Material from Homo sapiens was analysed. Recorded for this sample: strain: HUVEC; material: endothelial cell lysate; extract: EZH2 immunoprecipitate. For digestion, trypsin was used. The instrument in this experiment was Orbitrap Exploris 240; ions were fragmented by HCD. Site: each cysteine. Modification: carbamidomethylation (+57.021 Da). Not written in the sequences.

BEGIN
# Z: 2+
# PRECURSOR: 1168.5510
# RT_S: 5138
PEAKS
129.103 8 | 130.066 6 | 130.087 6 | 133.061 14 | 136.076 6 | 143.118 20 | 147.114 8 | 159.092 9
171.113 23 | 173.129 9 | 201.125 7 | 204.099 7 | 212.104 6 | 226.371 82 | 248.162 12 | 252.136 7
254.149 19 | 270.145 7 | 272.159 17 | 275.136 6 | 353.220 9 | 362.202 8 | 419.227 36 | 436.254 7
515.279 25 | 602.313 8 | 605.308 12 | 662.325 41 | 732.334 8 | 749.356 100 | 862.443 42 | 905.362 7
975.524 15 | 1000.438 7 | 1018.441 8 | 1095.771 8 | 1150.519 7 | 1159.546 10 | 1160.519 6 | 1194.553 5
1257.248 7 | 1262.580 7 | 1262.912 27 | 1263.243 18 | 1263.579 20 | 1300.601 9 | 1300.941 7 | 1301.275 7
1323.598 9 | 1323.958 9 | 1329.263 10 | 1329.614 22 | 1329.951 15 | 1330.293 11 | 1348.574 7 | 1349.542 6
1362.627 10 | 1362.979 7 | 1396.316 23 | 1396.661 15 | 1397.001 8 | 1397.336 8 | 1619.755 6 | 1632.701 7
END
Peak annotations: 147.114: y1 +K, 248.162: y2 +T, 362.202: y3 +N, 419.227: y4 +G, 605.308: y5 +W, 662.325: y6 +G, 749.356: y7 +S, 862.443: y8 +I, 975.524: y9 +L, 201.125: b2 +SL, 129.103: y1-H2O, 130.087: y1-NH3, 732.334: y7-NH3, 173.129: a2, 1159.546: p-H2O^2, 159.092: immonium W
Rank 1: SLPRSCAAAGTECLISGWGNTK
Confidence in the match: 0.90
Not ruled out: n/a
Mods: only the fixed ones | Intensity explained: 36% | Bond coverage: 10 of 21 | Organism: Sus scrofa | Neutral mass: 2335.087 Da | Termini: one end was not made by the enzyme | Order not fixed by the main ion series: S1-L2, P3-C13